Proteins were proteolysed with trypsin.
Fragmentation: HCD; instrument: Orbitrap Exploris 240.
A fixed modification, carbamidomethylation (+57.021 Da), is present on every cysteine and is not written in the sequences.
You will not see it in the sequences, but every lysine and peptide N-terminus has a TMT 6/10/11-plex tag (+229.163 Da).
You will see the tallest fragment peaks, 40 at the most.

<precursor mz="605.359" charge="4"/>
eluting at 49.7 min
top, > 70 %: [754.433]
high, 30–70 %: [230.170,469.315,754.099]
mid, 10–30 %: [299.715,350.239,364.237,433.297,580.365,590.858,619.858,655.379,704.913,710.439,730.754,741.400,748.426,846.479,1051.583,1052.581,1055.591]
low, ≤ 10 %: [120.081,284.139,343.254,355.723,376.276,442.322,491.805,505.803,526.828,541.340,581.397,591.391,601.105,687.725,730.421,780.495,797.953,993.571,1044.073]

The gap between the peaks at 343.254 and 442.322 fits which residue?
Subtraction gives 99.068, which matches the residue mass of valine (V) (99.068).

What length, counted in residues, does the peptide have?
14 residues in total.

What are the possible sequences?
IVREPWVEQDKFGK (high)

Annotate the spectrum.
- y(1), 376.276
- y(2), 433.297
- y(3), 580.365
- y(4)^2, 469.315
- y(5)^2, 526.828
- y(6)^2, 590.858
- y(7)^2, 655.379
- y(8)^2, 704.913
- y(9)^2, 797.953
- y(10)^2, 846.479
- b(1), 343.254
- b(2), 442.322
- b(3)^2, 299.715
- b(4)^2, 364.237
- b(6)^2, 505.803
- b(8)^2, 619.858
- b(10)^2, 741.400
- b(12)^2, 993.571
- b(3)-NH3, 581.397
- b(4)-NH3, 710.439
- b(4)-NH3^2, 355.723
- precursor-NH3^4, 601.105
- int PW, 284.139
- imm F, 120.081
- whole tag, 230.170

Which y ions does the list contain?
y1, y2, y3, y4, y5, y6, y7, y8, y9 and y10.

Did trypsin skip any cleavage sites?
n = 2; after R3 and K11.

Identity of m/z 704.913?
The peak at m/z 704.913 comes from y(8)^2, that is, the last 8 residues (VEQDKFGK), charge 2+.